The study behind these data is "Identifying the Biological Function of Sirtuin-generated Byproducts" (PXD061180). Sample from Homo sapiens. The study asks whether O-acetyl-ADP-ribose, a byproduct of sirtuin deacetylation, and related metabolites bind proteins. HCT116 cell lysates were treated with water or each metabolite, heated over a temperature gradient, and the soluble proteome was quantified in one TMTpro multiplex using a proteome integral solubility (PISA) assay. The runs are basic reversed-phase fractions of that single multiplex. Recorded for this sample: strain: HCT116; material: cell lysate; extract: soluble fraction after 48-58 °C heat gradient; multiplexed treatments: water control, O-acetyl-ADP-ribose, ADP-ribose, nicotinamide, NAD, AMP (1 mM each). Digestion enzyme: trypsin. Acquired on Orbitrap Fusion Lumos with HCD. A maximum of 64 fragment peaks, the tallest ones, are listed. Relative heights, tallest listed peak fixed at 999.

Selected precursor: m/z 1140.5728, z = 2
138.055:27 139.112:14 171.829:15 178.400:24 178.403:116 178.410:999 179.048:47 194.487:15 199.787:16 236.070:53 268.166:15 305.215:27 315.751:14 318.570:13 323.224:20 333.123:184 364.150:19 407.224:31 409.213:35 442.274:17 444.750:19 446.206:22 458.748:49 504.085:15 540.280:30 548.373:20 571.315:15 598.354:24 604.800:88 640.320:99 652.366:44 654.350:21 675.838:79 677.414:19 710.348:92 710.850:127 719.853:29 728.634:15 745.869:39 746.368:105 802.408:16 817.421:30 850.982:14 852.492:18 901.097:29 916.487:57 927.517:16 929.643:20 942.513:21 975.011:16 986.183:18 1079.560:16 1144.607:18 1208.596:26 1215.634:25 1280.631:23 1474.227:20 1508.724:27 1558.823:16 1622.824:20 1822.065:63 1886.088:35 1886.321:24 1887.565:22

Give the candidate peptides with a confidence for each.
[TMTpro]-HEM[Oxidation]VVYEAASAIVNLPGC[Carbamidomethyl]
Confidence in the match: 99%

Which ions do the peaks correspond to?
y1 at 179.048, y2 at 236.070, y3 at 333.123, y4 at 446.206, b1 at 442.274, b2 at 571.315, b4 at 817.421, b5 at 916.487, b6 at 1079.560, b7 at 1208.596, b9++ at 675.838, b11 at 1508.724, b3-CH4SO at 654.350, b5-CH4SO at 852.492, b8-CH4SO at 1215.634, b10-H2O++ at 710.348, b11-H2O++ at 745.869, b12-H2O++ at 802.408, int. LPG at 268.166, int. YEA at 364.150, cleaved tag at 305.215, b10-H2O++ 13C at 710.850

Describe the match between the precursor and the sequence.
Expected m/z 1140.5698; deviation +2.6 ppm.

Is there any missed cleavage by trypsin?
None.

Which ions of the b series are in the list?
b1, b2, b4, b5, b6, b7, b9 and b11.

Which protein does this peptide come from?
Coatomer subunit gamma-1 (COPG1, Q9Y678), residues 263 to 280.